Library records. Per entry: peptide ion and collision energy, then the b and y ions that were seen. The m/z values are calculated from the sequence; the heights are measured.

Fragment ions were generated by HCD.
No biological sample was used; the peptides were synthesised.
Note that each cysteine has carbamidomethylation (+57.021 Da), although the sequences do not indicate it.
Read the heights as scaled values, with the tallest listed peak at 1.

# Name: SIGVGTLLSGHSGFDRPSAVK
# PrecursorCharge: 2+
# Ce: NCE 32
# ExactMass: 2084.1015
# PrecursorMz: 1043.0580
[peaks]
147.1128 -- 0.05 = y1
201.1234 -- 0.21 = b2
258.1448 -- 0.54 = b3
357.2133 -- 0.08 = b4
501.3031 -- 0.17 = y5
515.2824 -- 0.08 = b6
628.3665 -- 0.08 = b7
657.4042 -- 0.49 = y6
672.8364 -- 0.09 = y13 2+
729.3784 -- 0.08 = y14 2+
772.4312 -- 0.06 = y7
785.9205 -- 0.16 = y15 2+
836.4443 -- 0.16 = y16 2+
864.9550 -- 0.37 = y17 2+
914.4892 -- 0.13 = y18 2+
920.4710 -- 0.09 = b19 2+
942.9999 -- 0.66 = y19 2+
970.0052 -- 0.23 = b20 2+
976.5211 -- 0.27 = y9
999.5420 -- 0.07 = y20 2+
1022.5629 -- 0.07 = b11
1063.5531 -- 0.45 = y10
1200.6119 -- 0.32 = y11
1257.6334 -- 0.60 = y12
1344.6655 -- 1.00 = y13
1428.7118 -- 0.11 = b15
1457.7495 -- 0.53 = y14
1570.8336 -- 0.23 = y15
1671.8813 -- 0.08 = y16
1728.9027 -- 0.34 = y17

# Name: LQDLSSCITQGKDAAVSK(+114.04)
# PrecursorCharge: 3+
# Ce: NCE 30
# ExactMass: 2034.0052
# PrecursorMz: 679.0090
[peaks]
242.1499 -- 0.44 = b2
261.1557 -- 0.50 = y1
348.1878 -- 1.00 = y2
357.1768 -- 0.41 = b3
447.2562 -- 0.16 = y3
470.2609 -- 0.04 = b4
518.2933 -- 0.05 = y4
559.7936 -- 0.02 = y10 2+
589.3304 -- 0.02 = y5
644.3250 -- 0.01 = b6
696.3510 -- 0.05 = y12 2+
704.3574 -- 0.03 = y6
739.8670 -- 0.07 = y13 2+
783.3831 -- 0.17 = y14 2+
794.8854 -- 0.02 = b15 2+
804.3557 -- 0.02 = b7
832.4523 -- 0.05 = y7
839.9250 -- 0.05 = y15 2+
889.4738 -- 0.16 = y8
897.4385 -- 0.17 = y16 2+
961.4678 -- 0.06 = y17 2+
1017.5323 -- 0.04 = y9
1118.5801 -- 0.16 = y10
1231.6641 -- 0.04 = y11
1331.6624 -- 0.02 = b12
1391.6947 -- 0.02 = y12
1446.6893 -- 0.03 = b13

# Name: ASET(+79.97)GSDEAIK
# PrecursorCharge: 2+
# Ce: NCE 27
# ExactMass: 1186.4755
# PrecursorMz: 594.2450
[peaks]
147.1128 -- 0.72 = y1
159.0764 -- 0.33 = b2
260.1969 -- 0.25 = y2
288.1190 -- 0.10 = b3
331.2340 -- 0.27 = y3
460.2766 -- 0.25 = y4
515.2104 -- 0.44 = y9 2+
558.7264 -- 0.57 = y10 2+
575.3035 -- 0.29 = y5
662.3356 -- 0.44 = y6
719.3570 -- 1.00 = y7
900.3710 -- 0.39 = y8
1029.4136 -- 0.16 = y9

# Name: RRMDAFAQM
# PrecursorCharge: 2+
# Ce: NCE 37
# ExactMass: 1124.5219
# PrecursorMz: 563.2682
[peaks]
150.0583 -- 0.14 = y1
278.1169 -- 0.08 = y2
280.1421 -- 1.00 = b4 2+
313.2095 -- 0.04 = b2
315.6606 -- 0.17 = b5 2+
349.1540 -- 0.02 = y3
389.1949 -- 0.30 = b6 2+
424.7134 -- 0.34 = b7 2+
444.2500 -- 0.03 = b3
488.7427 -- 0.26 = b8 2+
559.2769 -- 0.17 = b4
630.3140 -- 0.04 = b5
777.3824 -- 0.07 = b6
848.4196 -- 0.13 = b7
976.4781 -- 0.02 = b8

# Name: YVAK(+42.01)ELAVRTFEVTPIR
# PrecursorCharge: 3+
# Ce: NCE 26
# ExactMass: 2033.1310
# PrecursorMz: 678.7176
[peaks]
263.1390 -- 0.11 = b2
334.1761 -- 0.02 = b3
504.2816 -- 0.02 = b4
559.8195 -- 0.05 = y9 2+
585.3719 -- 0.02 = y5
587.3350 -- 0.02 = b10 2+
609.3537 -- 0.04 = y10 2+
644.8723 -- 0.10 = y11 2+
701.4142 -- 0.12 = y12 2+
714.4145 -- 0.02 = y6
725.3904 -- 0.02 = b12 2+
765.9355 -- 0.24 = y13 2+
850.9883 -- 0.19 = y14 2+
886.5069 -- 1.00 = y15 2+
936.0411 -- 0.06 = y16 2+

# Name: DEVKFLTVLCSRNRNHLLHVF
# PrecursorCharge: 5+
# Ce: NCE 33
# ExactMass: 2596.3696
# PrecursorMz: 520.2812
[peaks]
166.0863 -- 1.00 = y1
245.0768 -- 0.96 = b2
265.1547 -- 0.56 = y2
314.6945 -- 0.02 = y5 2+
344.1452 -- 0.23 = b3
366.7000 -- 0.02 = b6 2+
402.2136 -- 0.18 = y3
472.2402 -- 0.16 = b4
515.2977 -- 0.10 = y4
518.2960 -- 0.15 = y8 2+
523.3000 -- 0.03 = b9 2+
555.9633 -- 0.81 = y13 3+
575.3174 -- 0.03 = y9 2+
588.9861 -- 0.67 = y14 3+
611.6527 -- 0.03 = b15 3+
619.3086 -- 0.61 = b5
622.6687 -- 0.80 = y15 3+
657.3390 -- 0.06 = b16 3+
660.3634 -- 0.29 = y16 3+
695.0337 -- 0.09 = b17 3+
709.3862 -- 0.39 = y17 3+
724.8820 -- 0.06 = b12 2+
732.3926 -- 0.17 = b6
732.7284 -- 0.20 = b18 3+
752.0845 -- 0.03 = y18 3+
765.4406 -- 0.03 = y6
776.8994 -- 0.07 = y12 2+
778.4147 -- 0.08 = b19 3+
833.4404 -- 0.18 = b7
859.9540 -- 0.03 = b14 2+
882.9756 -- 0.06 = y14 2+
932.5088 -- 0.13 = b8
933.4994 -- 0.15 = y15 2+
990.0414 -- 0.04 = y16 2+

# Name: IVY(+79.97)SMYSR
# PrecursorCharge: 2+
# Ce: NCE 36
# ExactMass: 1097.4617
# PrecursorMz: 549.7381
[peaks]
175.1190 -- 0.20 = y1
213.1598 -- 0.13 = b2
262.1510 -- 0.12 = y2
425.2143 -- 0.16 = y3
456.1894 -- 0.04 = b3
493.1961 -- 0.12 = y7 2+
556.2548 -- 0.11 = y4
643.2868 -- 0.44 = y5
886.3165 -- 1.00 = y6
985.3849 -- 0.34 = y7